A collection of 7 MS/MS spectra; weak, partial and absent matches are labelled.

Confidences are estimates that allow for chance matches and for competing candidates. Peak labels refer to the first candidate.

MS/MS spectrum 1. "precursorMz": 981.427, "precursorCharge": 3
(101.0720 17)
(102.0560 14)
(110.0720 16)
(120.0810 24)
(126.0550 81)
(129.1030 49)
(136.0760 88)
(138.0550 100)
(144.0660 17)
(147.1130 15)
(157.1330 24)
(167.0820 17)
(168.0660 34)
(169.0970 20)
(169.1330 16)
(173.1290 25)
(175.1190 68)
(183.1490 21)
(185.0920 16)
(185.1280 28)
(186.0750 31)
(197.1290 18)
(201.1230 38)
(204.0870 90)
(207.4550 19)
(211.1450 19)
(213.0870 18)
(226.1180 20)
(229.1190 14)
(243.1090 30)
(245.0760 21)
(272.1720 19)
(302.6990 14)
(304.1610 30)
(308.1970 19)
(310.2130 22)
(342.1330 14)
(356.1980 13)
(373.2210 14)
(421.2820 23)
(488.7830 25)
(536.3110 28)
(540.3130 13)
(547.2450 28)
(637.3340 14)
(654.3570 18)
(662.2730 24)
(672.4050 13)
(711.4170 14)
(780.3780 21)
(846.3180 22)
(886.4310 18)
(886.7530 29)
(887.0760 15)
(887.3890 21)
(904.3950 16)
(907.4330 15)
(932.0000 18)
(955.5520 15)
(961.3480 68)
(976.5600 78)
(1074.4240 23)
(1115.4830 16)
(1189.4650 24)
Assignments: 101.0720: imm Q; 102.0560: imm E; 136.0760: imm Y; 157.1330: a2; 175.1190: y1; 185.1280: b2; 304.1610: y2; 308.1970: PPL internal; 421.2820: PPLI internal; 536.3110: PPLID internal; 540.3130: b5; 547.2450: y4; 637.3340: b6-NH3; 654.3570: b6; 662.2730: y5; 846.3180: y7-H3PO4; 961.3480: y8-H3PO4; 1074.4240: y9-H3PO4; 1189.4650: y10-H3PO4
What it could be:
1. AIINQNPPLIDEDGYDIDS[Phospho]DDNEER via the M+2 peak [good]

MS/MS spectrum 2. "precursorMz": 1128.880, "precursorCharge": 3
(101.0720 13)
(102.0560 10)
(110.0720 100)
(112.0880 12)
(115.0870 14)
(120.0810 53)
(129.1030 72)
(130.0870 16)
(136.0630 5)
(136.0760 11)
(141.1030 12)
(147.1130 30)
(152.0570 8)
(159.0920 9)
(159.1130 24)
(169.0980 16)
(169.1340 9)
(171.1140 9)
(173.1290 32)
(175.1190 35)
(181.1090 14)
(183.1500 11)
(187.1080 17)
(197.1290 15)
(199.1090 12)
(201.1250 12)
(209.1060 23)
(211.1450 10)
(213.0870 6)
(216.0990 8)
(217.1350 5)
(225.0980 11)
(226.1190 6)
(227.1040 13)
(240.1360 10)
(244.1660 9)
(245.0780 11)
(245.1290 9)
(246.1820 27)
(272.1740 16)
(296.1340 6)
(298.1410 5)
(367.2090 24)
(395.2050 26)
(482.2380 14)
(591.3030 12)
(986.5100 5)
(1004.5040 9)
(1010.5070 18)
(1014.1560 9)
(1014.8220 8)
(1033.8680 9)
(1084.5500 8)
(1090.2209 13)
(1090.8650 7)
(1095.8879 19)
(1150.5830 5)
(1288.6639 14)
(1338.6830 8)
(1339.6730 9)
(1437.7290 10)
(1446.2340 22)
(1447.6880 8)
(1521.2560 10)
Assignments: 101.0720: imm Q; 102.0560: imm E; 110.0720: imm H; 112.0880: imm R-NH3; 129.1030: y1-H2O; 130.0870: y1-NH3; 147.1130: y1; 159.1130: a2; 169.0980: b2-H2O; 181.1090: y3++; 187.1080: b2; 216.0990: AGS internal; 240.1360: b3-H2O; 246.1820: y2; 296.1340: AHS internal; 367.2090: a4; 395.2050: b4; 482.2380: b5; 591.3030: y5; 986.5100: y9; 1095.8879: precursor-H3PO4+++; 1150.5830: b22-H3PO4++; 1288.6639: y24-NH3++; 1338.6830: y25-H3PO4++; 1446.2340: y27-H3PO4++; 1447.6880: b27++
What it could be:
1. SVAHSQT[Phospho]EAGSLIAERPRPESNPQAVTEDVK via the M+1 peak [speculative]
2. SVAHSQTEAGS[Phospho]LIAERPRPESNPQAVTEDVK via the M+1 peak [speculative]
3. SVAHSQTEAGSLIAERPRPES[Phospho]NPQAVTEDVK via the M+1 peak [speculative]
The site of the modification is ambiguous.

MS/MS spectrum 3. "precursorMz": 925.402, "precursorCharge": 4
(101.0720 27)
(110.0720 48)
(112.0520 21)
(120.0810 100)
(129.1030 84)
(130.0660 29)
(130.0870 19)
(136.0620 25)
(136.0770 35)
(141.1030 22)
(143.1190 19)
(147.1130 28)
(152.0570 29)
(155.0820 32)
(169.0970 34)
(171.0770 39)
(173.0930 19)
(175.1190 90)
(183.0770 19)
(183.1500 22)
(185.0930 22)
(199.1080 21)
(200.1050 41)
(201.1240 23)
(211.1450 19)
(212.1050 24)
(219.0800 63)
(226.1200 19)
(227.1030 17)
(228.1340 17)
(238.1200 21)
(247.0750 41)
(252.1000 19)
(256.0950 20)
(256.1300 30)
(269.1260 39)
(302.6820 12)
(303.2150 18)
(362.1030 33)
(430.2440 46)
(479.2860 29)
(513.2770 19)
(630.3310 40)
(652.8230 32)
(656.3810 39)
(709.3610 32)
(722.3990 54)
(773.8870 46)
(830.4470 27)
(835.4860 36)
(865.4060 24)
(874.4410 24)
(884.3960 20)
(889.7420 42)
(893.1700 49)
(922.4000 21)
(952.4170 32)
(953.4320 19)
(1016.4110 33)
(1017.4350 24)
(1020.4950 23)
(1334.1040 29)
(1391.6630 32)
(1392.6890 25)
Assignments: 101.0720: imm Q; 110.0720: imm H; 175.1190: y1; 200.1050: AAG internal; 219.0800: a2; 238.1200: PGT-H2O internal; 247.0750: b2; 256.1300: PGT internal; 362.1030: b3; 722.3990: y6; 773.8870: y14++; 835.4860: y7; 922.4000: y27+++; 1020.4950: y9-NH3; 1334.1040: y27-H3PO4++; 1391.6630: y13-H2O
What it could be:
1. DMDSATAAGLPGTSSGEQS[Phospho]GGGHHPGSMSDIPEIAHR via the M+1 peak [speculative]
2. DMDSATAAGLPGTS[Phospho]SGEQSGGGHHPGSMSDIPEIAHR via the M+1 peak [speculative]
3. DMDSATAAGLPGTSS[Phospho]GEQSGGGHHPGSMSDIPEIAHR via the M+1 peak [speculative]
4. DMDSATAAGLPGTSSGEQSGGGHHPGSMS[Phospho]DIPEIAHR via the M+1 peak [speculative]
The site of the modification is ambiguous.

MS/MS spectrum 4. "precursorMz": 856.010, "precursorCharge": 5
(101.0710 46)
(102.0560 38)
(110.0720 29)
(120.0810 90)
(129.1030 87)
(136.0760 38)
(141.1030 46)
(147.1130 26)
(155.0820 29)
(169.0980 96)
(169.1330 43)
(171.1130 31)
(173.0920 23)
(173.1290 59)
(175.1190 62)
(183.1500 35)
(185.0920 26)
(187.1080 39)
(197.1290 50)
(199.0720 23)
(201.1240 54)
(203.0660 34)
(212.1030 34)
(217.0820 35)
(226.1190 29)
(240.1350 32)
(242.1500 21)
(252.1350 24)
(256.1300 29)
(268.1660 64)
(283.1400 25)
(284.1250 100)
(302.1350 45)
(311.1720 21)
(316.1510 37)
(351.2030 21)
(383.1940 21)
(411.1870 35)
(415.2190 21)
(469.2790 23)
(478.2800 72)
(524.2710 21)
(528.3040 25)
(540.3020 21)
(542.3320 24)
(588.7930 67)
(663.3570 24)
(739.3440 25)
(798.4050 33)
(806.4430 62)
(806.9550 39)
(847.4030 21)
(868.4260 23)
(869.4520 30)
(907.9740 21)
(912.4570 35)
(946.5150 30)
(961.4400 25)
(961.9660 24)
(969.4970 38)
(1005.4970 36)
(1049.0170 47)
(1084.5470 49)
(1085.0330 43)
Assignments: 101.0710: imm Q; 102.0560: imm E; 110.0720: imm H; 129.1030: y1-H2O; 147.1130: y1; 169.0980: b2-H2O; 187.1080: b2; 268.1660: b3-H2O; 478.2800: y4; 528.3040: y10-H3PO4++; 1085.0330: y19++
What it could be:
1. VSVSSAQSSALSLQSISESEEPTNSKEEETPAVQLS[Phospho]PPHK via the M+1 peak [speculative]
2. VSVSSAQSS[Phospho]ALSLQSISESEEPTNSKEEETPAVQLSPPHK via the M+1 peak [speculative]
3. VSVSSAQS[Phospho]SALSLQSISESEEPTNSKEEETPAVQLSPPHK via the M+1 peak [speculative]
4. VSVSSAQSSALSLQSISESEEPTNSKEEET[Phospho]PAVQLSPPHK via the M+1 peak [speculative]
The site of the modification is ambiguous.

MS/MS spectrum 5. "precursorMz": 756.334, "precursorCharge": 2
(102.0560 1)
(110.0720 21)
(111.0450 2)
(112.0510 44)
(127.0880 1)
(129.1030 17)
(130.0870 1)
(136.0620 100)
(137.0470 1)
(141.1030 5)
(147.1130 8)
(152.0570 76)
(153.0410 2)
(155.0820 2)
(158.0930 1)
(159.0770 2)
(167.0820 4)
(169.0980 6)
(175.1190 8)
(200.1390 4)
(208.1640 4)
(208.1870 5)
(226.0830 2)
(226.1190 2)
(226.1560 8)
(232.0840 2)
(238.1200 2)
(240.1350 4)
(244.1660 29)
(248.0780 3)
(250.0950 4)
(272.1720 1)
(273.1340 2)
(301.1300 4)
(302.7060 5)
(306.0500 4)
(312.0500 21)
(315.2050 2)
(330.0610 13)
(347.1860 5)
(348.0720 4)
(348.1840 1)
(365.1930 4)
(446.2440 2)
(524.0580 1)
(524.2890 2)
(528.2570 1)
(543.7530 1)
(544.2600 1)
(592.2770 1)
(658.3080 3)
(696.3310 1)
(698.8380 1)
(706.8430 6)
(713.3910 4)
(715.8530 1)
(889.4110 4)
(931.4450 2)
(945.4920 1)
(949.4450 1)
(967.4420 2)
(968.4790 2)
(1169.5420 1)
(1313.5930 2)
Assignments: 129.1030: y1-H2O; 130.0870: y1-NH3; 147.1130: y1; 226.1560: y2-H2O; 244.1660: y2; 315.2050: y3; 446.2440: y4; 524.2890: b6-H3PO4; 592.2770: y13-H3PO4++; 706.8430: precursor-H3PO4++; 889.4110: y9; 967.4420: b11-H3PO4
What it could be:
1. KTGPAS[Phospho]PSGSDMAPK via the M+1 peak [good]

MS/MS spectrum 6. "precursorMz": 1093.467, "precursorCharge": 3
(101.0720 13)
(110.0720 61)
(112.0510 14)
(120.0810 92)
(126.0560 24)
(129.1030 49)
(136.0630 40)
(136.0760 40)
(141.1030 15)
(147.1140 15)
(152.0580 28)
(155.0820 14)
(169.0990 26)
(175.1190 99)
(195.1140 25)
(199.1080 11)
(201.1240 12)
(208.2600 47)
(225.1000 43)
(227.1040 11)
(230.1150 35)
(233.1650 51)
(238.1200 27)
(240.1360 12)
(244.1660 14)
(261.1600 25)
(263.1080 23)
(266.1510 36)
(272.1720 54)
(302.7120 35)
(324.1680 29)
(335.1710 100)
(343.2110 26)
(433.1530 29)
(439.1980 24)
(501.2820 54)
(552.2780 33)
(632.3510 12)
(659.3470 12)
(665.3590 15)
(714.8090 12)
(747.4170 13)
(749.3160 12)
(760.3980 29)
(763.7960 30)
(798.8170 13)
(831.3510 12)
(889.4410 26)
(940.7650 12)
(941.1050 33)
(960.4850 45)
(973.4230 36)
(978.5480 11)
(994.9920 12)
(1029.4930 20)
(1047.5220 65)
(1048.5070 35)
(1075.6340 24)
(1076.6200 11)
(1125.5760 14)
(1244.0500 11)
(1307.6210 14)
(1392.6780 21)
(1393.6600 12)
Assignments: 110.0720: imm H; 120.0810: imm F; 136.0760: imm Y; 175.1190: y1; 233.1650: a2; 261.1600: b2; 266.1510: PPA internal; 343.2110: y3; 433.1530: PPAS[Phospho] internal; 501.2820: y5; 659.3470: y7; 760.3980: y8; 889.4410: y9; 960.4850: y10; 973.4230: y19-H3PO4++; 1029.4930: y11-H2O; 1047.5220: y11; 1392.6780: y14-H3PO4
What it could be:
1. IFPPAS[Phospho]PVTENDADHDS[Phospho]YLSAETASGTPAR via the M+2 peak [fair]
2. IFPPASPVT[Phospho]ENDADHDS[Phospho]YLSAETASGTPAR via the M+2 peak [speculative]
3. IFPPAS[Phospho]PVTENDADHDSYLS[Phospho]AETASGTPAR via the M+2 peak [speculative]
The site of the modification is ambiguous.

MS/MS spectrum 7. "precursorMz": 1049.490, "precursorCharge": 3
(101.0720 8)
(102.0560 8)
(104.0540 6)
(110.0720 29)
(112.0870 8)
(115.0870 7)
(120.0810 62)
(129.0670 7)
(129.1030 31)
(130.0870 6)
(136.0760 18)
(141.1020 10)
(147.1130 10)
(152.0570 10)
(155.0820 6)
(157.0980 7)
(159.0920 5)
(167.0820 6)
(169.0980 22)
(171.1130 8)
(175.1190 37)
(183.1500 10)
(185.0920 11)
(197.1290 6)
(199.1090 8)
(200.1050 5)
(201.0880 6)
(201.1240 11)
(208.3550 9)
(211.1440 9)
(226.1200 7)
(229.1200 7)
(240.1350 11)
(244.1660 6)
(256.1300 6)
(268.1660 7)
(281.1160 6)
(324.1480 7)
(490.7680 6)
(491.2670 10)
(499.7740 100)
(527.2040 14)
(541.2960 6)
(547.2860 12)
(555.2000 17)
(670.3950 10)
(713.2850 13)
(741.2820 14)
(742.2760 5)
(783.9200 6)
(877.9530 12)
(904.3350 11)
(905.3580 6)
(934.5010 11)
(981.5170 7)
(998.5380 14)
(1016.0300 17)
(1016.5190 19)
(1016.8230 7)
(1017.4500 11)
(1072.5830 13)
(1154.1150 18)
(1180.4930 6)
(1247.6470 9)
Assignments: 104.0540: imm M; 110.0720: imm H; 112.0870: imm R-NH3; 136.0760: imm Y; 157.0980: SP-CO internal; 159.0920: imm W; 167.0820: SP-H2O internal; 171.1130: PT-CO internal; 175.1190: y1; 185.0920: SP internal; 199.1090: PT internal; 201.1240: SL internal; 324.1480: HW internal; 490.7680: y9-H2O++; 491.2670: y9-NH3++; 499.7740: y9++; 527.2040: a5; 541.2960: y10-H3PO4++; 547.2860: y5; 555.2000: b5; 713.2850: a6; 741.2820: b6; 783.9200: y15-H3PO4++; 877.9530: y17-H3PO4++; 904.3350: b7; 934.5010: y18-H3PO4++; 981.5170: y9-NH3; 998.5380: y9; 1016.0300: y19-H3PO4++; 1072.5830: y20-H3PO4++; 1154.1150: y21-H3PO4++; 1180.4930: b9
What it could be:
1. MNGDHWYLYITSPTSSLT[Phospho]PPRTPTSSR via the M+1 peak [fair]
2. MNGDHWYLYITSPTSS[Phospho]LTPPRTPTSSR via the M+1 peak [speculative]
3. MNGDHWYLYITSPTS[Phospho]SLTPPRTPTSSR via the M+1 peak [speculative]
The site of the modification is ambiguous.

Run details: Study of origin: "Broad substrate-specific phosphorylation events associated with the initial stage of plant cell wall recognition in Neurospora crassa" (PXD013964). Organism of origin: Neurospora crassa. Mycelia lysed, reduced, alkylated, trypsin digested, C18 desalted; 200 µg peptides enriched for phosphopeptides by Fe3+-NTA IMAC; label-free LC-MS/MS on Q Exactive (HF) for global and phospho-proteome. Enzymatic digestion was performed using trypsin.